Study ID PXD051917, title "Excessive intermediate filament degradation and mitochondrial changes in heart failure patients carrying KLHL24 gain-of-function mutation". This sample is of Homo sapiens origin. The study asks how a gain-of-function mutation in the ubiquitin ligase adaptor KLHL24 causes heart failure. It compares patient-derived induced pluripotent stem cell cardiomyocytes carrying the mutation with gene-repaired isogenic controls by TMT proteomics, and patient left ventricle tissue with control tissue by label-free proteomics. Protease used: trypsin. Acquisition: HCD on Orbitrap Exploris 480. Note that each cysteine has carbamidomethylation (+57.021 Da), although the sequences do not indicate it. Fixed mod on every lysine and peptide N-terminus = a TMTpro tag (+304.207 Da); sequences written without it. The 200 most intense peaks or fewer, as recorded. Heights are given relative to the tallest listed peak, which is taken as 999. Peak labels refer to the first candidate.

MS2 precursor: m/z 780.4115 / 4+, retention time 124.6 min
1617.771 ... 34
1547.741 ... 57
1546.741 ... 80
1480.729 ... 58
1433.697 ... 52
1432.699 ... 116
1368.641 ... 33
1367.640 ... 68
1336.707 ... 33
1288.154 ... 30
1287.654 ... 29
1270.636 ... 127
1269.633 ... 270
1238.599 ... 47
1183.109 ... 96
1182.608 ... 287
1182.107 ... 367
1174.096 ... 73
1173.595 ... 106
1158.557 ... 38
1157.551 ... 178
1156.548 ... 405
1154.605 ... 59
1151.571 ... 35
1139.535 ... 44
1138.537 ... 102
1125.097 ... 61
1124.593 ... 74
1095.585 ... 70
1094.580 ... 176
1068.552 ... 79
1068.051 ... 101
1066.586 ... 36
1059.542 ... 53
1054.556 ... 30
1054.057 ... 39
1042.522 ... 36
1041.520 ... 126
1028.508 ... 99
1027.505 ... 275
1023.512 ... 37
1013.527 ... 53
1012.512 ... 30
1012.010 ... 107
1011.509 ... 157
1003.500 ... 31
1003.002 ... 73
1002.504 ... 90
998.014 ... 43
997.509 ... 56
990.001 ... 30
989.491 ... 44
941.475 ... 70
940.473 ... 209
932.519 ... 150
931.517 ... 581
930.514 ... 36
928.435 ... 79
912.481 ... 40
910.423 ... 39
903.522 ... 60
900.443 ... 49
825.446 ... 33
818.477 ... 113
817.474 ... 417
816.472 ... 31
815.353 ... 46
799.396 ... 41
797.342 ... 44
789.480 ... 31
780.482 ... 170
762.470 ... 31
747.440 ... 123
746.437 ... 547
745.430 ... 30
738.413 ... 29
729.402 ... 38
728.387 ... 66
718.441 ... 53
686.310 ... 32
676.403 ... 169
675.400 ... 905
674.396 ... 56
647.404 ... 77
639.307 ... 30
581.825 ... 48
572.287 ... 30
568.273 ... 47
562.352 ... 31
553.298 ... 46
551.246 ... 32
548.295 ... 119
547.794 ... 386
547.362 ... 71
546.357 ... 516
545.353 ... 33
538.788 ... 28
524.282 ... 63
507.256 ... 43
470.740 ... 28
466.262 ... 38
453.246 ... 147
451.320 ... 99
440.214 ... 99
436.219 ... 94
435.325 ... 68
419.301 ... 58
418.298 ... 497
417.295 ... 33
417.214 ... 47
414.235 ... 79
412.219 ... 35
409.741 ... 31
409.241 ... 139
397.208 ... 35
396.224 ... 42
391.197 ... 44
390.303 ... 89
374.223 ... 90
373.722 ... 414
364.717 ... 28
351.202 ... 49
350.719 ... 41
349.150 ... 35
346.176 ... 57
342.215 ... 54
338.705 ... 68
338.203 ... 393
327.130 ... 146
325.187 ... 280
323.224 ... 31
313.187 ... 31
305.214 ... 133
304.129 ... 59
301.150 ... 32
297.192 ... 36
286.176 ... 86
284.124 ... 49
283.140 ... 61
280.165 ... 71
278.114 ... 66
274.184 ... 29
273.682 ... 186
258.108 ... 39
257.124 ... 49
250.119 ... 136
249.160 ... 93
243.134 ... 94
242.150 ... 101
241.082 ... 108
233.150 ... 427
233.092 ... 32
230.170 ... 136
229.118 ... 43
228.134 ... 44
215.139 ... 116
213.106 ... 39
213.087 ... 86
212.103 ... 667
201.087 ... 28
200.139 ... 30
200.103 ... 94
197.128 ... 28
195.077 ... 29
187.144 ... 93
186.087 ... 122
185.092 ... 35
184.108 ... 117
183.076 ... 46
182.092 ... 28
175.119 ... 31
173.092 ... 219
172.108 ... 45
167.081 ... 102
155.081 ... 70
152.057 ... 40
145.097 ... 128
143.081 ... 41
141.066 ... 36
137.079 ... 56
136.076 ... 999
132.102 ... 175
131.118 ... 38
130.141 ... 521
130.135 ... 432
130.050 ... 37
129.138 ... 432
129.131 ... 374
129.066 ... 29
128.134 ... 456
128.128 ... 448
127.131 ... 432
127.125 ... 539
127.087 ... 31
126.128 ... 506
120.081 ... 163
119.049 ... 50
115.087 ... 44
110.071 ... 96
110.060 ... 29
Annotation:
internal-AA-CO 115.087
reporter 126.128
reporter 127.125
reporter 127.131
reporter 128.128
reporter 128.134
reporter 129.131
reporter 129.138
reporter 130.135
reporter 130.141
Y immonium 136.076
Y immonium M+1 137.079
internal-AA 143.081
internal-AT-CO 145.097
internal-AT-H2O 155.081
internal-SP-H2O 167.081
internal-QA-CO 172.108
internal-AT 173.092
internal-EA-H2O 183.076
internal-PN-CO 184.108
internal-SP 185.092
internal-AN 186.087
internal-QA 200.103
internal-NL-CO 200.139
internal-EA 201.087
internal-PN 212.103
internal-PD 213.087
internal-PN M+1 213.106
y2-H2O 215.139
internal-NL 228.134
internal-LD 229.118
y2 233.150
internal-LQ 242.150
internal-IE 243.134
internal-NY-CO 250.119
internal-AAN 257.124
internal-QE 258.108
internal-NY 278.114
internal-QAT-H2O 283.140
y3-H2O 286.176
internal-QAT 301.150
intact tag 305.214
internal-LQA 313.187
internal-PNL 325.187
internal-DPN 327.130
internal-ANY 349.150
a1 390.303
internal-NYI 391.197
y4-H2O 414.235
b1 418.298
b1 M+1 419.301
internal-LDPN 440.214
internal-PNLQ 453.246
internal-PNLQA 524.282
b2 546.357
b2 M+1 547.362
a3 647.404
b3 675.400
b3 M+1 676.403
a4 718.441
y7-H2O 738.413
b4 746.437
b4 M+1 747.440
a5 789.480
b5 817.474
b5 M+1 818.477
a6 903.522
b6 931.517
b6 M+1 932.519
b15-H2O 2+ 1002.504
b15-H2O 2+ M+1 1003.002
b15-H2O 2+ M+2 1003.500
b15 2+ 1011.509
b15 2+ M+1 1012.010
b15 2+ M+2 1012.512
b16-NH3 2+ 1059.542
a7 1066.586
b16 2+ 1068.051
b16 2+ M+1 1068.552
b7 1094.580
b7 M+1 1095.585
b17 2+ 1124.593
b17 2+ M+1 1125.097
b18-NH3 2+ 1173.595
b18-NH3 2+ M+1 1174.096
b18 2+ 1182.107
b18 2+ M+1 1182.608
b18 2+ M+2 1183.109
b20 2+ 1287.654
b20 2+ M+1 1288.154
b9 1336.707
Match: LQEAANYIESPDRETILDPNLQATL 0.99
Calculated mass: 3117.6155 Da
Error: +0.5 ppm
Share of listed intensity explained: 66%
Bonds covered: 14 of 24
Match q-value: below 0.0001
Organism: Homo sapiens
Neutral mass: 3117.617 Da
Order taken from the database: I8-E9, S10-T15, P19-N20, L21-A23, T24-L25